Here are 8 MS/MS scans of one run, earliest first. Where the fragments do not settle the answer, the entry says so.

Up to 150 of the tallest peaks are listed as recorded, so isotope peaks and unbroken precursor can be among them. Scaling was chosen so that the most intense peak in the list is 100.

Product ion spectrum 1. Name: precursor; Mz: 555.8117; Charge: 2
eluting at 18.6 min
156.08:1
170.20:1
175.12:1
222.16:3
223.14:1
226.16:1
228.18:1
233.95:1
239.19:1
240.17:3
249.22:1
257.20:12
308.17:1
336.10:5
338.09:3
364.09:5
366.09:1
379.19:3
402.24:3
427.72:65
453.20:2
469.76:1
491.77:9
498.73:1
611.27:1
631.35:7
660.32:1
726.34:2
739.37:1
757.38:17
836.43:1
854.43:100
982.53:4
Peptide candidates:
  KKPPEETGPK 85%
  anything else 15%
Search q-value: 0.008
Measured neutral mass: 1109.609 Da
Labelled peaks:
y2-H2O	226.16
b2-H2O	239.19
b2-NH3	240.17
b2	257.20
y7²⁺	379.19
y4	402.24
y8²⁺	427.72
internal-PPEE	453.20
y9²⁺	491.77
internal-PPEETG	611.27
y6	660.32
y7-H2O	739.37
y7	757.38
y8	854.43
y9	982.53

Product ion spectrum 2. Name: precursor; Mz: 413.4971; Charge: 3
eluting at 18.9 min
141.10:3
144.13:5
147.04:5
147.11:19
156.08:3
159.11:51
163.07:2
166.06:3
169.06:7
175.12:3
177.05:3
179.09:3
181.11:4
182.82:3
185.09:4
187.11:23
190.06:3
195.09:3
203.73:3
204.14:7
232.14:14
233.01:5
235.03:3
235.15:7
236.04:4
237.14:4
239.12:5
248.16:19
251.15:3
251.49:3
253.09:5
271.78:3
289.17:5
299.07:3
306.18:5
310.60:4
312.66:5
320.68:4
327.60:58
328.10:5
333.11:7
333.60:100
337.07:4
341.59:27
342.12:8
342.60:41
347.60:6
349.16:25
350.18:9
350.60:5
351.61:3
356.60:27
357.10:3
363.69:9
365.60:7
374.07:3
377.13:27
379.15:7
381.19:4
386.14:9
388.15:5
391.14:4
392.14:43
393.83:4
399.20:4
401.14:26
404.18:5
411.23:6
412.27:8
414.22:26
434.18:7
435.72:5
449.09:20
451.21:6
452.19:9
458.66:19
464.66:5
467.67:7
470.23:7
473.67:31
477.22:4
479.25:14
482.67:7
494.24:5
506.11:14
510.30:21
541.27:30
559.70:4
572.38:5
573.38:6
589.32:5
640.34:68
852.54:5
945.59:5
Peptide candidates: unassigned
Measured neutral mass: 1237.469 Da

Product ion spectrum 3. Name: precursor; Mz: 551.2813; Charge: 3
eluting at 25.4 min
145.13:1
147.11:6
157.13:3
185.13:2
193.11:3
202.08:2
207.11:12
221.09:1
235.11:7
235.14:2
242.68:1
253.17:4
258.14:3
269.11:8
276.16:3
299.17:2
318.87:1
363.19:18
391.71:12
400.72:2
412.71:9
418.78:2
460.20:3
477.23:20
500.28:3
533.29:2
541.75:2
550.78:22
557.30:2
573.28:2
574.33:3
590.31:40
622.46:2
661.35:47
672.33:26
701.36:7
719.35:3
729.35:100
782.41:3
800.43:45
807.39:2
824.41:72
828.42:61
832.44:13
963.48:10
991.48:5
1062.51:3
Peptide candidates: no reliable match
Measured neutral mass: 1650.822 Da

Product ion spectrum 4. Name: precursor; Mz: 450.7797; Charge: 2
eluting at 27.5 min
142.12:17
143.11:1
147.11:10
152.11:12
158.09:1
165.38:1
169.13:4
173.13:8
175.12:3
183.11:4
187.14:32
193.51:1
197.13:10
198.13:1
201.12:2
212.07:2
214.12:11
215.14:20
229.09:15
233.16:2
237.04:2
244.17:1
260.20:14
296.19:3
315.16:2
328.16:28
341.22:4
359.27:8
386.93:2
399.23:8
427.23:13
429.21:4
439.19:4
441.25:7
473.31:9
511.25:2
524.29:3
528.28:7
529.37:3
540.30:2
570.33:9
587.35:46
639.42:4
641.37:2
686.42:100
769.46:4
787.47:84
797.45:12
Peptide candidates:
  ISIQQALK 80%
  anything else 20%
Measured neutral mass: 899.545 Da
Labelled peaks:
y1	147.11
a2	173.13
b2-H2O	183.11
b2	201.12
y2	260.20
b3-H2O	296.19
internal-QQA	328.16
internal-IQQA	441.25
b5	570.33
y5	587.35
b6	641.37
y7-H2O	769.46
y7	787.47

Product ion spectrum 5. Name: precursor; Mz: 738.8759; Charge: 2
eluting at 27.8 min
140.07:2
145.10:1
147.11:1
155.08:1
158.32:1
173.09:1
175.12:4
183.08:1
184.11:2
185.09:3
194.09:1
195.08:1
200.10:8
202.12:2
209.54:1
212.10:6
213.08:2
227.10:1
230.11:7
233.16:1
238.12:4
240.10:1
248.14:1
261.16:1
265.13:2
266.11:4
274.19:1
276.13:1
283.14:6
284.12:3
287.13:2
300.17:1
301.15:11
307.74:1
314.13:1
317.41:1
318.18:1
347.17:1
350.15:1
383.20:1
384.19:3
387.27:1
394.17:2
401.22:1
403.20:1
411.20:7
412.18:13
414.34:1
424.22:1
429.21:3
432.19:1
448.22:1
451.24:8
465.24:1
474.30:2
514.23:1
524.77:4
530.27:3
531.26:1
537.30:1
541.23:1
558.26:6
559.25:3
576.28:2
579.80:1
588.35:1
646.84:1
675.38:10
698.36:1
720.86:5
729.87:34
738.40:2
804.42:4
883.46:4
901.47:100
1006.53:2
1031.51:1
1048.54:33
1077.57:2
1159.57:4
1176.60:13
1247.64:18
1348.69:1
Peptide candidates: no reliable match
Measured neutral mass: 1475.737 Da

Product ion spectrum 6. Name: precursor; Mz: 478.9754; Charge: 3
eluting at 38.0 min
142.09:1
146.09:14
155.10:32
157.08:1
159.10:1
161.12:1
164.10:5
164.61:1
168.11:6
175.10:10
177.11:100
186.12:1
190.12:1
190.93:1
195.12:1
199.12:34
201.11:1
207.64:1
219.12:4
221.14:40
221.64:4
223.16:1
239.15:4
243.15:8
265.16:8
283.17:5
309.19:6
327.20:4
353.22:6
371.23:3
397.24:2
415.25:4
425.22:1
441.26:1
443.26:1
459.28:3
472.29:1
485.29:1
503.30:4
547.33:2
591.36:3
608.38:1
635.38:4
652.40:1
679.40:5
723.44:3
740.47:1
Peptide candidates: unassigned
Measured neutral mass: 1433.904 Da

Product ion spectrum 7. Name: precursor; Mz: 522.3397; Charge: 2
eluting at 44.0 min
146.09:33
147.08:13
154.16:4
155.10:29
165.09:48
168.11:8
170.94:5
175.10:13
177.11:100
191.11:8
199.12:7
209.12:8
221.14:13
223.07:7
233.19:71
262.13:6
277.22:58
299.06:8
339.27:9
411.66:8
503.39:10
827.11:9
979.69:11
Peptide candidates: no confident match
Measured neutral mass: 1042.665 Da

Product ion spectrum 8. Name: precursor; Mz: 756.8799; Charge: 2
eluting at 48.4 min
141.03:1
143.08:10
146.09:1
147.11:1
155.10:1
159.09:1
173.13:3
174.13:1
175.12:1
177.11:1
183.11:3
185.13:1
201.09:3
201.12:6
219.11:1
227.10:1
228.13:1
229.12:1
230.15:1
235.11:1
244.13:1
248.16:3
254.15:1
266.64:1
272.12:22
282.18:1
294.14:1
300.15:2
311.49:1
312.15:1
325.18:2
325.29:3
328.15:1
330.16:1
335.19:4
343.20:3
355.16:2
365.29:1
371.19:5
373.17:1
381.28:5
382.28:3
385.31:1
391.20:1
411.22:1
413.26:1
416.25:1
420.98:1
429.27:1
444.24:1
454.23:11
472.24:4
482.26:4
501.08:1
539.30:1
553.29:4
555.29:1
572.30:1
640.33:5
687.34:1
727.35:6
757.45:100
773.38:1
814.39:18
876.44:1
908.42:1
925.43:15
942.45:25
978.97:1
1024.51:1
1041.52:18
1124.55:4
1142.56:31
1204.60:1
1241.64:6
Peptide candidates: none found
Measured neutral mass: 1511.745 Da

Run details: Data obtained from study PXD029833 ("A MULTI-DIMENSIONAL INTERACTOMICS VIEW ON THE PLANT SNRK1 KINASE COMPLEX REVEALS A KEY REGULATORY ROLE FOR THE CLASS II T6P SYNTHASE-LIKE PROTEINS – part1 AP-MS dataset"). Species sampled: Arabidopsis thaliana. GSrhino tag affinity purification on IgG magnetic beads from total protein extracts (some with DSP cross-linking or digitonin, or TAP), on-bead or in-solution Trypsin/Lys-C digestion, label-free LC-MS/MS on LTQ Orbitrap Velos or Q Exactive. The proteins underwent trypsin digestion.